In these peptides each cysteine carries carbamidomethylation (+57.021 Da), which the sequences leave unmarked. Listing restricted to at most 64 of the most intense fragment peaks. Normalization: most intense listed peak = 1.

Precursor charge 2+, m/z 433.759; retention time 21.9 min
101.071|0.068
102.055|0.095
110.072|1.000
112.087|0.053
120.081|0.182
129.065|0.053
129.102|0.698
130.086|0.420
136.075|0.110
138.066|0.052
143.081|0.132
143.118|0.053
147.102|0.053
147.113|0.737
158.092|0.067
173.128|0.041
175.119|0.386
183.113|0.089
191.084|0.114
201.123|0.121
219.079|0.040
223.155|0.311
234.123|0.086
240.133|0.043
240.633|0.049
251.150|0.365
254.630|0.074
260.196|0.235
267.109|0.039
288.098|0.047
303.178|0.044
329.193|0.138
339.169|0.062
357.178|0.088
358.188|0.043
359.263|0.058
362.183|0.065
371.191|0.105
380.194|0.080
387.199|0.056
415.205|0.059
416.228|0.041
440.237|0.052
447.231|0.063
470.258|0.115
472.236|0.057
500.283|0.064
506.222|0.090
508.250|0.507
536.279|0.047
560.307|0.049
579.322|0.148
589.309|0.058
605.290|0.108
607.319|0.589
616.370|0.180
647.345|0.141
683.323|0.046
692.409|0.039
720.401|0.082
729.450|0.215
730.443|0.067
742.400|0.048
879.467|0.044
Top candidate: HLEQVIK [0.99]
PTMs: none
Theoretical neutral mass: 865.5022 Da
Share of listed intensity explained: 67%
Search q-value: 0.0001
Observed mass: 865.503 Da
Peak annotations:
101.071|0.068 "Q immonium"
102.055|0.095 "E immonium"
110.072|1.000 "H immonium"
112.087|0.053 "?"
120.081|0.182 "?"
129.065|0.053 "?"
129.102|0.698 "y1-H2O+"
130.086|0.420 "y1-NH3+"
136.075|0.110 "?"
138.066|0.052 "?"
143.081|0.132 "?"
143.118|0.053 "?"
147.102|0.053 "?"
147.113|0.737 "y1+"
158.092|0.067 "?"
173.128|0.041 "?"
175.119|0.386 "?"
183.113|0.089 "?"
191.084|0.114 "?"
201.123|0.121 "?"
219.079|0.040 "?"
223.155|0.311 "a2+"
234.123|0.086 "?"
240.133|0.043 "?"
240.633|0.049 "?"
251.150|0.365 "b2+"
254.630|0.074 "b4++"
260.196|0.235 "y2+"
267.109|0.039 "?"
288.098|0.047 "?"
303.178|0.044 "?"
329.193|0.138 "?"
339.169|0.062 "?"
357.178|0.088 "int(EQV)"
358.188|0.043 "?"
359.263|0.058 "y3+"
362.183|0.065 "b3-H2O+"
371.191|0.105 "int(LEQ)"
380.194|0.080 "b3+"
387.199|0.056 "?"
415.205|0.059 "?"
416.228|0.041 "?"
440.237|0.052 "?"
447.231|0.063 "?"
470.258|0.115 "int(LEQV)"
472.236|0.057 "?"
500.283|0.064 "?"
506.222|0.090 "?"
508.250|0.507 "b4+"
536.279|0.047 "?"
560.307|0.049 "?"
579.322|0.148 "a5+"
589.309|0.058 "b5-H2O+"
605.290|0.108 "?"
607.319|0.589 "b5+"
616.370|0.180 "y5+"
647.345|0.141 "?"
683.323|0.046 "?"
692.409|0.039 "a6+"
720.401|0.082 "b6+"
729.450|0.215 "y6+"
730.443|0.067 "?"
742.400|0.048 "?"
879.467|0.044 "?"

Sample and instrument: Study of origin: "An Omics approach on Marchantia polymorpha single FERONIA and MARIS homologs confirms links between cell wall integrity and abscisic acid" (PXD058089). Source organism: Marchantia polymorpha. Peptides were produced with trypsin as the protease. Run on Q Exactive Plus, fragmented with HCD.